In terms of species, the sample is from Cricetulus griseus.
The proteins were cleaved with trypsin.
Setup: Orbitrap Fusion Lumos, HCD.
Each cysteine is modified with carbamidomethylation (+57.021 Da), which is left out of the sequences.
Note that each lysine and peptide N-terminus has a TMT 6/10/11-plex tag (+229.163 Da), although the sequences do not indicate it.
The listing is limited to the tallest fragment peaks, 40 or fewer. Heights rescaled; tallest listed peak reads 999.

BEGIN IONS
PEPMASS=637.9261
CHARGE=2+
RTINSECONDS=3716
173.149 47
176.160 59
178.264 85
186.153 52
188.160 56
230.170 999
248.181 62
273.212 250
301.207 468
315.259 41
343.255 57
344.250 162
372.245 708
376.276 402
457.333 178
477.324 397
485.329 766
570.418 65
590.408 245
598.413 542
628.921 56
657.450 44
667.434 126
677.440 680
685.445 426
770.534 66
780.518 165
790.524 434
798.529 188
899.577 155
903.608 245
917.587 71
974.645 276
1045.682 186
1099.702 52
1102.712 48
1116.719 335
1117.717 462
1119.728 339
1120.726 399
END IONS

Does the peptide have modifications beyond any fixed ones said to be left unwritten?
No, none.

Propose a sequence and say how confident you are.
AALLSLTK [secure]

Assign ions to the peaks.
| m/z | ion |
|---|---|
| 230.17 | whole tag |
| 273.21 | a1 |
| 301.21 | b1 |
| 344.25 | a2 |
| 372.25 | b2 |
| 376.28 | y1 |
| 457.33 | a3 |
| 477.32 | y2 |
| 485.33 | b3 |
| 570.42 | a4 |
| 590.41 | y3 |
| 598.41 | b4 |
| 628.92 | precursor-H2O++ |
| 657.45 | a5 |
| 667.43 | b5-H2O |
| 677.44 | y4 |
| 685.45 | b5 |
| 770.53 | a6 |
| 780.52 | b6-H2O |
| 790.52 | y5 |
| 798.53 | b6 |
| 899.58 | b7 |
| 903.61 | y6 |
| 974.65 | y7 |